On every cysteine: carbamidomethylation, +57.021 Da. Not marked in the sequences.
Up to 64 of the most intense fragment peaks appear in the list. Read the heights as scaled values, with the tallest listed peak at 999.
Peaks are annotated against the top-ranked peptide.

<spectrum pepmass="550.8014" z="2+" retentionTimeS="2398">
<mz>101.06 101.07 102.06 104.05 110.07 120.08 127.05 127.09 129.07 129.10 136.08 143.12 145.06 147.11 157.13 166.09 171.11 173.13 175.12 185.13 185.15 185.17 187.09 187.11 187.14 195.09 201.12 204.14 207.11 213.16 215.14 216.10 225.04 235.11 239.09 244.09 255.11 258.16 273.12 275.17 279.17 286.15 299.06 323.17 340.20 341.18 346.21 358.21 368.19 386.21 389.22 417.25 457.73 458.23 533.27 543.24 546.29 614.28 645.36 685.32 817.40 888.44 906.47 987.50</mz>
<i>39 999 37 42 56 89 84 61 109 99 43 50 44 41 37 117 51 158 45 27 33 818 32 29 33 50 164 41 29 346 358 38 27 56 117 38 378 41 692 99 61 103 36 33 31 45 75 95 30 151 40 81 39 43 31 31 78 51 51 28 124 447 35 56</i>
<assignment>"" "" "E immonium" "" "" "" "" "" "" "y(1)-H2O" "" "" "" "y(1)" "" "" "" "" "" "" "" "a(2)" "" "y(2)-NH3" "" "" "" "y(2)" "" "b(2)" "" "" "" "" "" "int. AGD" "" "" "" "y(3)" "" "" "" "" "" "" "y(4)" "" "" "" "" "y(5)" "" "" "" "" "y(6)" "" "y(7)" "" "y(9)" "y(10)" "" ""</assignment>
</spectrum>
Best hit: IVAGDVEAAAGK (secure, 99%)
Mods: none
Molecular formula: C47H81N13O17
Theoretical neutral mass: 1099.5873 Da
Precursor mass error: +0.8 ppm
Matched intensity: 32%
Backbone bonds with an ion: 9 of 11
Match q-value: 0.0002
Measured neutral mass: 1099.588 Da

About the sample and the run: Organism(s): Marchantia polymorpha. enzyme=trypsin. MS2 spectra: HCD, acquired on Q Exactive.